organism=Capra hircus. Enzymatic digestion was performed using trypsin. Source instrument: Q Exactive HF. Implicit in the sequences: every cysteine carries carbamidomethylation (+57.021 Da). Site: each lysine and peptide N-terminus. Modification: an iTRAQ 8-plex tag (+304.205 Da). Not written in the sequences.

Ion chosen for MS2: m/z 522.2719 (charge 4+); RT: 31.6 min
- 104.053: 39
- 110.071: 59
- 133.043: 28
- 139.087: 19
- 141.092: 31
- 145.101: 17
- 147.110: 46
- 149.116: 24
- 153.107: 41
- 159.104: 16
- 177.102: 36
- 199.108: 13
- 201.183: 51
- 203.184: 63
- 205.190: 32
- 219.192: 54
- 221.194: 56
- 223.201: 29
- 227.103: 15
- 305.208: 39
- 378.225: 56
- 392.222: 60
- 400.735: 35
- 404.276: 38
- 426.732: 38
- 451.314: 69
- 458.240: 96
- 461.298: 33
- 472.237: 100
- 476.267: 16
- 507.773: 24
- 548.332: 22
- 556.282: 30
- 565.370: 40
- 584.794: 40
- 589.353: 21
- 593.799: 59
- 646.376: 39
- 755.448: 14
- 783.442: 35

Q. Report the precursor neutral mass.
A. 2085.058 Da; that is (m/z − 1.00728) times 4.

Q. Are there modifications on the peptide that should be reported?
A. No, none.

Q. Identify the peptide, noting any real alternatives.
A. VGQGHCVSGMGFNK (confident)

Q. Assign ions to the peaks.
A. {"imm(M)": 104.053, "imm(H)": 110.071, "imm(C(cam))": 133.043, "whole tag": 305.208, "b5++": 392.222, "b1": 404.276, "y1": 451.314, "b2": 461.298, "b6++": 472.237, "y2-NH3": 548.332, "b8-H2O++": 556.282, "y2": 565.370, "b9-H2O++": 584.794, "b3": 589.353, "b9++": 593.799, "b4": 646.376, "b5": 783.442}

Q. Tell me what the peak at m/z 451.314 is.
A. m/z 451.314 is labelled y1, which refers to the last residue (K), charge 1+.

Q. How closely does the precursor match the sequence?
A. Taking 522.2750 as the calculated m/z, the error equals -5.9 ppm.

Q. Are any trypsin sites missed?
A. Missed cleavages: none.

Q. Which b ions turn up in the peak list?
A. b1, b2, b3, b4, b5, b6 and b9.